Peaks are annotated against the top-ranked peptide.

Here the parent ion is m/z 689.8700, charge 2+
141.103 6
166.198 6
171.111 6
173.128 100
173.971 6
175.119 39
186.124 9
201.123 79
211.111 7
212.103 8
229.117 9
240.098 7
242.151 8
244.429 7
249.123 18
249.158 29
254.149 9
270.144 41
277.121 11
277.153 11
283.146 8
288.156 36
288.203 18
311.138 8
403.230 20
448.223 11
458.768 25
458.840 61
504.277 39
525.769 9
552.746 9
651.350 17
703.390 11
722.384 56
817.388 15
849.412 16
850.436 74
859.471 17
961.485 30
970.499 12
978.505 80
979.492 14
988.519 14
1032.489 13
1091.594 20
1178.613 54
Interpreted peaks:
  175.119 y1
  288.203 y2
  504.277 y4
  651.350 y5
  722.384 y6
  850.436 y7
  978.505 y8
  1091.594 y9
  1178.613 y10
  201.123 b2
  288.156 b3
  961.485 y8-NH3
  270.144 b3-H2O
  173.128 a2
  242.151 LQ internal
Ranked matches:
* SLSLQQAFSELR (prob. 0.99)
Modifications: none | Chemical formula: C60H99N17O20 | Calculated monoisotopic mass: 1377.7252 Da | Precursor mass error: +0.2 ppm | Intensity explained: 63% | Species: Homo sapiens | Neutral mass: 1377.725 Da | Residues the ladder does not order: S1-L2, S9-E10

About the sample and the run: Species sampled: Homo sapiens. The sample: strain: U2OS; material: whole cell lysate; method: SILAC (light vs heavy arginine), Q Exactive Top10 DDA. Fragmentation type: HCD.